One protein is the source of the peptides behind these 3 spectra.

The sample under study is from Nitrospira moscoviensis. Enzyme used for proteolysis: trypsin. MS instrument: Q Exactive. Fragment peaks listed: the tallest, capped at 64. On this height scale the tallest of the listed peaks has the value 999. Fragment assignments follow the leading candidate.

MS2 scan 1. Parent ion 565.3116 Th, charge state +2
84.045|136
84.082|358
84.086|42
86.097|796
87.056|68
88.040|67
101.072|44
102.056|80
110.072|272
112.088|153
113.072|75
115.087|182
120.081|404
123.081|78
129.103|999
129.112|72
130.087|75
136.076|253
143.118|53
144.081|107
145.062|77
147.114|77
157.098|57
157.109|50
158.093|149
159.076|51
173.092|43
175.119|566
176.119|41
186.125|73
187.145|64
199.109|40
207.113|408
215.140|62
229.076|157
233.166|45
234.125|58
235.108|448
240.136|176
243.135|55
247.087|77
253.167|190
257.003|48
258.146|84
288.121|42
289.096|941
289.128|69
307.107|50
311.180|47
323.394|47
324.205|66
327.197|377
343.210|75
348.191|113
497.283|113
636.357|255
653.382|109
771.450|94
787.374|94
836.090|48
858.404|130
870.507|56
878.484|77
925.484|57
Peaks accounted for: 175.119 = y1+, 343.210 = y3+, 653.382 = y6+, 327.197 = y6++, 235.108 = b2+, 348.191 = b3+, 157.109 = y1-H2O+, 158.093 = y1-NH3+, 636.357 = y6-NH3+, 878.484 = y8-NH3+, 207.113 = a2+, 84.045 = E-H2O immonium, 86.097 = L/I immonium, 102.056 = E immonium, 112.088 = R-NH3 immonium, 120.081 = F immonium
Proposed sequence: SFLEPGRPAR
Estimated probability: 95%

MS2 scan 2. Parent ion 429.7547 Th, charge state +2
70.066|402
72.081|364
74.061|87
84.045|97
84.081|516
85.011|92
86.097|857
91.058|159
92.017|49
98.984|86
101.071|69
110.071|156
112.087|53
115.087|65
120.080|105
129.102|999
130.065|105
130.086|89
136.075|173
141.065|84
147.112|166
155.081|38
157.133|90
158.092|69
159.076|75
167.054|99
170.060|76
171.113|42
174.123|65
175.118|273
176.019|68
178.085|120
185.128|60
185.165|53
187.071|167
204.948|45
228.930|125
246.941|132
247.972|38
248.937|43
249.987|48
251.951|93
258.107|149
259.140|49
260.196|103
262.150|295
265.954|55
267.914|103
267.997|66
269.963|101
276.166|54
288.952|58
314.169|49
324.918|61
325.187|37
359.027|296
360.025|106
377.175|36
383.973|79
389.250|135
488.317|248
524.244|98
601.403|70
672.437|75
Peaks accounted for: 175.118 = y1+, 276.166 = y2+, 389.250 = y3+, 488.317 = y4+, 601.403 = y5+, 672.437 = y6+, 187.071 = b2+, 258.107 = b3+, 158.092 = y1-NH3+, 259.140 = y2-NH3+, 159.076 = a2+, 72.081 = V immonium, 74.061 = T immonium, 86.097 = L/I immonium, 112.087 = R-NH3 immonium
Proposed sequence: ADALVITR
Estimated probability: 99%

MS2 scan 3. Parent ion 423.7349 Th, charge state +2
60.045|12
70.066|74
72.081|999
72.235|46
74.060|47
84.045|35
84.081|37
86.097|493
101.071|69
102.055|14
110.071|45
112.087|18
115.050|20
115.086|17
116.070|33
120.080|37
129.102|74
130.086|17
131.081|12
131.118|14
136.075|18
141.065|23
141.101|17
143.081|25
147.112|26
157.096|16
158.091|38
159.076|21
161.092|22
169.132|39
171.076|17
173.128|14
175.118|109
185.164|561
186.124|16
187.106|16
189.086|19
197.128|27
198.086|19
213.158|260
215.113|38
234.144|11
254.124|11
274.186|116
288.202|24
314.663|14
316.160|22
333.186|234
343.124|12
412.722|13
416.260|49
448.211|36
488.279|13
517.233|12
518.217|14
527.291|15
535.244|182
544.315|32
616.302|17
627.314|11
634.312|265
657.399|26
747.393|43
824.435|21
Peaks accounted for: 175.118 = y1+, 333.186 = y3+, 448.211 = y4+, 535.244 = y5+, 634.312 = y6+, 747.393 = y7+, 213.158 = b2+, 158.091 = y1-NH3+, 316.160 = y3-NH3+, 517.233 = y5-H2O+, 518.217 = y5-NH3+, 616.302 = y6-H2O+, 185.164 = a2+, 131.081 = internal GT-CO, 141.065 = internal GT-H2O, 159.076 = internal GT, 187.106 = internal VS, 60.045 = S immonium, 72.081 = V immonium, 74.060 = T immonium, 86.097 = L/I immonium, 112.087 = R-NH3 immonium
Proposed sequence: VLVSDGTR
Estimated probability: 99%

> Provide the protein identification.
Tetraacyldisaccharide 4'-kinase (lpxK, A0A0K2GG44).

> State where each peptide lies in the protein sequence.
SFLEPGRPAR (2-11), VLVSDGTR (93-100), ADALVITR (193-200).

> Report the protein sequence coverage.
26 of 354 residues (7%).